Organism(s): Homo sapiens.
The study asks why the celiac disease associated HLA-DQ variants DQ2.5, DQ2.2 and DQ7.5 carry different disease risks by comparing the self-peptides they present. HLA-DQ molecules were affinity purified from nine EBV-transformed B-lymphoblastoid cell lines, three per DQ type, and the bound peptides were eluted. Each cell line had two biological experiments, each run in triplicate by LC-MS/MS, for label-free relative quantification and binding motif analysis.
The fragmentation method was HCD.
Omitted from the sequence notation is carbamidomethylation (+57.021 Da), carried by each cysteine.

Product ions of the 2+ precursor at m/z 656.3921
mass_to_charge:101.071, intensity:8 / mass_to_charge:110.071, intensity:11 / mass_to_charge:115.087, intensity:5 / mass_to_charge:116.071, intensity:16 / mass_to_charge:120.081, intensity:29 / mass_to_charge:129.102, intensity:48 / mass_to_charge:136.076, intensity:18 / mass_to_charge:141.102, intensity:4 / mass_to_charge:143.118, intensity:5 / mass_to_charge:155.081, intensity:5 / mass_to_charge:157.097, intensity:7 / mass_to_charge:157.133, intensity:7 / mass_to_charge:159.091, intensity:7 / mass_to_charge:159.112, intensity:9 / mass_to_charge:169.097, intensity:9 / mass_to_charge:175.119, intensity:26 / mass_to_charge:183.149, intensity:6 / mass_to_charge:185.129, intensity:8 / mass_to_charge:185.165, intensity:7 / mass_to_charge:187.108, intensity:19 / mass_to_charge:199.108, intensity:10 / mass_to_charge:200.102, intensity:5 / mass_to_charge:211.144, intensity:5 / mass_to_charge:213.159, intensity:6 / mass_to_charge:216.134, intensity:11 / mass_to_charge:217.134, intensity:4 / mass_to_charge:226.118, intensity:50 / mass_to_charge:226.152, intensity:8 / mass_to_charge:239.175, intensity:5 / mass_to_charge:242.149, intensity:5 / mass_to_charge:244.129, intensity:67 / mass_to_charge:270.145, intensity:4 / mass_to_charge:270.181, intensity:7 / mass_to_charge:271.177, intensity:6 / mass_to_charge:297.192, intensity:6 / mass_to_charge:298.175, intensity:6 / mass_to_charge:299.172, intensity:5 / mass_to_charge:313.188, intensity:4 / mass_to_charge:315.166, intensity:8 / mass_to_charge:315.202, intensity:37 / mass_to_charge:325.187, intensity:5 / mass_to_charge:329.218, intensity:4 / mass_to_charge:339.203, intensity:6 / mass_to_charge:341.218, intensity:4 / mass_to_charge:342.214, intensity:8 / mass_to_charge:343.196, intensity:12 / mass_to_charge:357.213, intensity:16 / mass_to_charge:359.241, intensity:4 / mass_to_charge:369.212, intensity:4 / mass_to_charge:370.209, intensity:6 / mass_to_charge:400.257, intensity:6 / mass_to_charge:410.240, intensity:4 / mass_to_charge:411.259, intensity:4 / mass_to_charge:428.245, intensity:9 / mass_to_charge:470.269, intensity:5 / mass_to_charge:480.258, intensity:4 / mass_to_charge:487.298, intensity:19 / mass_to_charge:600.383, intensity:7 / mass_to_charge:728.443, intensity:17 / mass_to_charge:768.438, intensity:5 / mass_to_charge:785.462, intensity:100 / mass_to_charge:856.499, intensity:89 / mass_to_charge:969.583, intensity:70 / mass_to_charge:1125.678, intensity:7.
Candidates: {"VSGVLAGAGLGAALR": "99%"}
Elemental formula: C57H102N18O17
Precursor mass error: +2.0 ppm
Explained intensity: 77%
Backbone bonds with an ion: 10 of 14
Species: Homo sapiens
Residues the ladder does not order: V1-S2, A8-G9, G11-A12, A13-L14
Fragment ions:
mass_to_charge:101.071, intensity:8, label:unknown / mass_to_charge:110.071, intensity:11, label:unknown / mass_to_charge:115.087, intensity:5, label:unknown / mass_to_charge:116.071, intensity:16, label:unknown / mass_to_charge:120.081, intensity:29, label:unknown / mass_to_charge:129.102, intensity:48, label:GV-28 internal / mass_to_charge:136.076, intensity:18, label:unknown / mass_to_charge:141.102, intensity:4, label:unknown / mass_to_charge:143.118, intensity:5, label:unknown / mass_to_charge:155.081, intensity:5, label:unknown / mass_to_charge:157.097, intensity:7, label:GV internal / mass_to_charge:157.133, intensity:7, label:LA-28 internal / mass_to_charge:159.091, intensity:7, label:unknown / mass_to_charge:159.112, intensity:9, label:a2 / mass_to_charge:169.097, intensity:9, label:b2-18 / mass_to_charge:175.119, intensity:26, label:y1 / mass_to_charge:183.149, intensity:6, label:unknown / mass_to_charge:185.129, intensity:8, label:LA internal / mass_to_charge:185.165, intensity:7, label:VL-28 internal / mass_to_charge:187.108, intensity:19, label:b2 / mass_to_charge:199.108, intensity:10, label:unknown / mass_to_charge:200.102, intensity:5, label:AGA internal / mass_to_charge:211.144, intensity:5, label:unknown / mass_to_charge:213.159, intensity:6, label:VL internal / mass_to_charge:216.134, intensity:11, label:a3 / mass_to_charge:217.134, intensity:4, label:unknown / mass_to_charge:226.118, intensity:50, label:b3-18 / mass_to_charge:226.152, intensity:8, label:unknown / mass_to_charge:239.175, intensity:5, label:unknown / mass_to_charge:242.149, intensity:5, label:LAG internal / mass_to_charge:244.129, intensity:67, label:b3 / mass_to_charge:270.145, intensity:4, label:unknown / mass_to_charge:270.181, intensity:7, label:GVL internal / mass_to_charge:271.177, intensity:6, label:y2-17 / mass_to_charge:297.192, intensity:6, label:unknown / mass_to_charge:298.175, intensity:6, label:unknown / mass_to_charge:299.172, intensity:5, label:GAGL internal / mass_to_charge:313.188, intensity:4, label:LAGA internal / mass_to_charge:315.166, intensity:8, label:unknown / mass_to_charge:315.202, intensity:37, label:a4 / mass_to_charge:325.187, intensity:5, label:b4-18 / mass_to_charge:329.218, intensity:4, label:unknown / mass_to_charge:339.203, intensity:6, label:unknown / mass_to_charge:341.218, intensity:4, label:GVLA internal / mass_to_charge:342.214, intensity:8, label:y3-17 / mass_to_charge:343.196, intensity:12, label:b4 / mass_to_charge:357.213, intensity:16, label:SGVL internal / mass_to_charge:359.241, intensity:4, label:y3 / mass_to_charge:369.212, intensity:4, label:unknown / mass_to_charge:370.209, intensity:6, label:unknown / mass_to_charge:400.257, intensity:6, label:unknown / mass_to_charge:410.240, intensity:4, label:unknown / mass_to_charge:411.259, intensity:4, label:unknown / mass_to_charge:428.245, intensity:9, label:unknown / mass_to_charge:470.269, intensity:5, label:y5-17 / mass_to_charge:480.258, intensity:4, label:unknown / mass_to_charge:487.298, intensity:19, label:y5 / mass_to_charge:600.383, intensity:7, label:y6 / mass_to_charge:728.443, intensity:17, label:y8 / mass_to_charge:768.438, intensity:5, label:y9-17 / mass_to_charge:785.462, intensity:100, label:y9 / mass_to_charge:856.499, intensity:89, label:y10 / mass_to_charge:969.583, intensity:70, label:y11 / mass_to_charge:1125.678, intensity:7, label:y13.